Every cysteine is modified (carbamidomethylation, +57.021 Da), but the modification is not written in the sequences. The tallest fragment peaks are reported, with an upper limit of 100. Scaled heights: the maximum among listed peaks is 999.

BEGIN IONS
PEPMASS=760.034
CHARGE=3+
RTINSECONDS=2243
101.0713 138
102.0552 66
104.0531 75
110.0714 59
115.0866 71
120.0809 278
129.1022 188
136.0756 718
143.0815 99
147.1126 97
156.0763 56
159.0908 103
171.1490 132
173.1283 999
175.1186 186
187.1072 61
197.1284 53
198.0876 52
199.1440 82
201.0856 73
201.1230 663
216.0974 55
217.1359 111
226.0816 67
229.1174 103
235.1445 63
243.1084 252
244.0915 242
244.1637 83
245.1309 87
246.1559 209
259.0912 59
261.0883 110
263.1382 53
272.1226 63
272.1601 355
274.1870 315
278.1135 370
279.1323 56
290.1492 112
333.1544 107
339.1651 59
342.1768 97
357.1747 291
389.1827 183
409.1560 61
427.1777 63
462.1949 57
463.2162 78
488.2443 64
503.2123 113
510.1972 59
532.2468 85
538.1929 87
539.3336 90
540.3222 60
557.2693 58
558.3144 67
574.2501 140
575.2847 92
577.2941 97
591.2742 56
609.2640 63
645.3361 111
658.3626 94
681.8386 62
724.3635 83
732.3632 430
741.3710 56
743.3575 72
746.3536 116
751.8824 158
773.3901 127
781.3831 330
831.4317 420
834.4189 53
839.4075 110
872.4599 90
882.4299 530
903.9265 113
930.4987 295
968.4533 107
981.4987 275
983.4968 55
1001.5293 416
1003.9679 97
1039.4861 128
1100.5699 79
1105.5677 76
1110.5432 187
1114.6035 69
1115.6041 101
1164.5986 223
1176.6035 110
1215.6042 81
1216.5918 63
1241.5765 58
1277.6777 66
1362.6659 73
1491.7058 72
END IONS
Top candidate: SLAAEESVEFDVEVDNSGRPK
Confidence: confident, 99%
Could also be: -
Modifications: none; Share of listed intensity explained: 29%; Bond coverage: 14 of 20; Measured neutral mass: 2277.080 Da; Residues the ladder does not order: S1-L2, S7-V8, V12-E13, N16-R19
Identified fragments:
147.11	y1
244.16	y2
658.36	y6
773.39	y7
872.46	y8
1100.57	y10
1215.60	y11
1362.67	y12
681.84	y12²⁺
1491.71	y13
746.35	y13²⁺
839.41	y15²⁺
903.93	y16²⁺
968.45	y17²⁺
1003.97	y18²⁺
1039.49	y19²⁺
201.12	b2
272.16	b3
129.10	y1-H2O
983.50	y9-H2O
173.13	a2
272.12	int(AAE)
463.22	int(SVEF)
102.06	imm. E
120.08	imm. F

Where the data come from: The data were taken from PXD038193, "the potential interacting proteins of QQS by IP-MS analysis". Material from Arabidopsis thaliana was analysed. Sample details: material: anthers; time: flower stage 12-15; genotype: wild type; extract: anti-FLAG immunoprecipitation. Digestion of the proteins employed trypsin. The spectra come from LTQ, and fragmentation was by HCD.